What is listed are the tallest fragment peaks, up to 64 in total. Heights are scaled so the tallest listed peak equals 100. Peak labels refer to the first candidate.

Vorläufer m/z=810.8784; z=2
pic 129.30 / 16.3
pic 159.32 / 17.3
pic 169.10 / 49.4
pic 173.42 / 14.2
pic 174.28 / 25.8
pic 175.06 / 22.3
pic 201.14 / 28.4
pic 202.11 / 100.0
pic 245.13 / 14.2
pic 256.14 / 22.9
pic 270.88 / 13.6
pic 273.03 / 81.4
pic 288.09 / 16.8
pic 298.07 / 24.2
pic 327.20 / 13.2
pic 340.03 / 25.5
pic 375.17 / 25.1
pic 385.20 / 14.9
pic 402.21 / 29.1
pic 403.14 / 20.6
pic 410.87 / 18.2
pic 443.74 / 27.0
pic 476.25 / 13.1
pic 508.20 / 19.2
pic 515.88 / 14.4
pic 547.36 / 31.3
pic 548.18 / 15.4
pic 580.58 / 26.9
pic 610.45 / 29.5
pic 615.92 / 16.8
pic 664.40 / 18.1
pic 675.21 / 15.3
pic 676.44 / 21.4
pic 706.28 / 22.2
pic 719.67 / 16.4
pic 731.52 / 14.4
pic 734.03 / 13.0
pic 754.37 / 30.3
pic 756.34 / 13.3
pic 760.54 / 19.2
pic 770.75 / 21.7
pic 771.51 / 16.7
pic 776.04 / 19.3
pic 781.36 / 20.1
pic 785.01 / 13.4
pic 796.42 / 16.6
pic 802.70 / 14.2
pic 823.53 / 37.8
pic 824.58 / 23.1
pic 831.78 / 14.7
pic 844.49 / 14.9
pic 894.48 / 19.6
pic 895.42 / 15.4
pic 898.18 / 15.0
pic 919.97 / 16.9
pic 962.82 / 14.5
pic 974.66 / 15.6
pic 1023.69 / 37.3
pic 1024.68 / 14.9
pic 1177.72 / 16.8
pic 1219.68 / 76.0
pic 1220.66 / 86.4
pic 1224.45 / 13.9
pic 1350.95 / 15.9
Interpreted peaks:
* 375.17 = y3
* 547.36 = y5
* 676.44 = y6
* 823.53 = y7
* 894.48 = y8
* 1023.69 = y9
* 1219.68 = y11
* 610.45 = y11(2+)
* 675.21 = y12(2+)
* 202.11 = b2
* 273.03 = b3
* 402.21 = b4
* 385.20 = b4-NH3
* 781.36 = b8-NH3
* 174.28 = a2
* 245.13 = a3
* 256.14 = b3-NH3 or y2-H2O
* 824.58 = y7 M+1
* 1024.68 = y9 M+1
Likeliest peptide: NSAEPVEAFEGDTVR 99%
Modified residues: none
Molecular formula: C68H105N19O27
Calculated monoisotopic mass: 1619.7427 Da
Explained intensity: 42%
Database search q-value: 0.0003
Order not shown by the fragments: N1-S2, P5-V6, G11-D12, T13-R15

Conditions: Source species: Methylorubrum extorquens PA1. Sample conditions: strain: PA1; material: bacterial cells. Digestion of the proteins employed trypsin. Instrument = Orbitrap Fusion; fragmentation = HCD. Expect fragment mass errors of up to 0.5 m/z.